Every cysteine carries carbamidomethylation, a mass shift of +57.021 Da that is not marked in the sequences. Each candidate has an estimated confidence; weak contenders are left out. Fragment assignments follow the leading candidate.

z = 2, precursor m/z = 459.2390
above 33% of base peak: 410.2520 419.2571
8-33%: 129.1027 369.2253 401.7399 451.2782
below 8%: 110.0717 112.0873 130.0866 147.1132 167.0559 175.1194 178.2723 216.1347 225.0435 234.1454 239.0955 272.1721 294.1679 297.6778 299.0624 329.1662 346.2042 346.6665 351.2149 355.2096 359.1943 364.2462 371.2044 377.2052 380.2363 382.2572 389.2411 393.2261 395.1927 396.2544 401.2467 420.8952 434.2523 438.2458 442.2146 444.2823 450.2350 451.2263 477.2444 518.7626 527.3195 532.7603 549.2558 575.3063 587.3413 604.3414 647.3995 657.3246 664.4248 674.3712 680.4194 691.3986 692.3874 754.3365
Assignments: y1 +R = 175.1194, y2 +P = 272.1721, y3 +P = 369.2253, y5++ +RS(ph) = 346.6665, y6++ +P = 395.1927, b3 +KPR = 382.2572, b4 +S(ph) = 549.2558, y3-H2O = 351.2149, y4-H3PO4 = 438.2458, y5-H3PO4++ = 297.6778, y6-H3PO4 = 691.3986, y6-H3PO4++ = 346.2042, b3-H2O = 364.2462, b4-H3PO4 = 451.2782, precursor-H3PO4++ = 410.2520, precursor-H2O++ = 450.2350, immonium R-NH3 = 112.0873
Top hit: KPRS(ph)PPR
Assignment confidence: secure, 99%
Close rivals: none found
Mods: phosphorylation on S4 | Molecular formula: C36H65N14O12P | Calculated monoisotopic mass: 916.4644 Da | Intensity explained: 56% | Residues the ladder does not order: none

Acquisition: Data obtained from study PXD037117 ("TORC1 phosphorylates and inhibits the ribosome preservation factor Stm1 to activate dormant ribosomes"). The study covers Saccharomyces cerevisiae and Homo sapiens. Recorded for this sample: extract: phosphopeptides (Fe(III)-IMAC enrichment). Instrument used: Orbitrap Fusion Lumos.